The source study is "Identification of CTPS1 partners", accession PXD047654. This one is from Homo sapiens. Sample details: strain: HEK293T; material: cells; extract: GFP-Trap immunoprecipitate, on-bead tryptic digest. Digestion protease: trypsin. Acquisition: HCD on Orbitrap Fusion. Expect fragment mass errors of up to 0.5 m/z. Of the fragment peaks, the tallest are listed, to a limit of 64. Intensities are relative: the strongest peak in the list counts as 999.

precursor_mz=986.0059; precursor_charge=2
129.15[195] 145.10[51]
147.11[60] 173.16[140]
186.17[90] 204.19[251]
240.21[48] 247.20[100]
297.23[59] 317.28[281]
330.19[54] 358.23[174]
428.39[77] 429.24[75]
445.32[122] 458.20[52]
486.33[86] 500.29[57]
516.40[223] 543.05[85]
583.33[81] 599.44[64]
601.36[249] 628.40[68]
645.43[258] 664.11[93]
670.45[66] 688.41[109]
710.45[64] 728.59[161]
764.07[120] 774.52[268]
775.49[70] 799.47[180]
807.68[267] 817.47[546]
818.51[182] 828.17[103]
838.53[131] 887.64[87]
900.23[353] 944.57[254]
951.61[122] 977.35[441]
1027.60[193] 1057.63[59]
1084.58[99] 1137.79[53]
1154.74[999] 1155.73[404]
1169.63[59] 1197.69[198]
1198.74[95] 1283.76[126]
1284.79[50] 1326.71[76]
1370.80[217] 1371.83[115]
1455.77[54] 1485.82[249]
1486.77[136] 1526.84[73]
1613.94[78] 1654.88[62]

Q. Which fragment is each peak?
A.
| m/z | ion |
|---|---|
| 147.11 | y1 +K |
| 204.19 | y2 +G |
| 317.28 | y3 +I |
| 445.32 | y4 +Q |
| 516.40 | y5 +A |
| 645.43 | y6 +E |
| 774.52 | y7 +E |
| 887.64 | y8 +I |
| 944.57 | y9 +G |
| 1057.63 | y10 +L |
| 1154.74 | y11 +P |
| 1283.76 | y12 +E |
| 1370.80 | y13 +S |
| 1485.82 | y14 +D |
| 1613.94 | y15 +K |
| 807.68 | y15++ |
| 900.23 | y17++ +GQ |
| 173.16 | b2 +TA |
| 358.23 | b4 +GQ |
| 486.33 | b5 +K |
| 601.36 | b6 +D |
| 688.41 | b7 +S |
| 817.47 | b8 +E |
| 1027.60 | b10 +PL |
| 1084.58 | b11 +G |
| 543.05 | b11++ |
| 1197.69 | b12 +I |
| 599.44 | b12++ |
| 1326.71 | b13 +E |
| 664.11 | b13++ |
| 1455.77 | b14 +E |
| 728.59 | b14++ |
| 1526.84 | b15 +A |
| 764.07 | b15++ |
| 1654.88 | b16 +Q |
| 828.17 | b16++ |
| 129.15 | y1-H2O |
| 186.17 | y2-H2O |
| 428.39 | y4-NH3 |
| 628.40 | y6-NH3 |
| 1137.79 | y11-NH3 |
| 583.33 | b6-H2O |
| 670.45 | b7-H2O |
| 799.47 | b8-H2O |
| 145.10 | a2 |
| 330.19 | a4 |
| 1169.63 | a12 |
| 977.35 | p-H2O++ |
| 775.49 | y7 M+1 |
| 818.51 | b8 M+1 |
| 1155.73 | y11 M+1 |
| 1198.74 | b12 M+1 |
| 1284.79 | y12 M+1 |
| 1371.83 | y13 M+1 |
| 1486.77 | y14 M+1 |

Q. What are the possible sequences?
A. TAGQKDSEPLGIEEAQIGK (confident)

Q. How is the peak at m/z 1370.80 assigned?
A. The m/z 1370.80 peak is y13, meaning the last 13 residues (SEPLGIEEAQIGK), charge 1+.

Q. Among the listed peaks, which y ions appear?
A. y1, y2, y3, y4, y5, y6, y7, y8, y9, y10, y11, y12, y13, y14, y15 and y17.

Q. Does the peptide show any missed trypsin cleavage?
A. The count is 1, after K5.

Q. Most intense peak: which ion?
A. m/z 1154.74 is y11: the last 11 residues (PLGIEEAQIGK), charge 1+.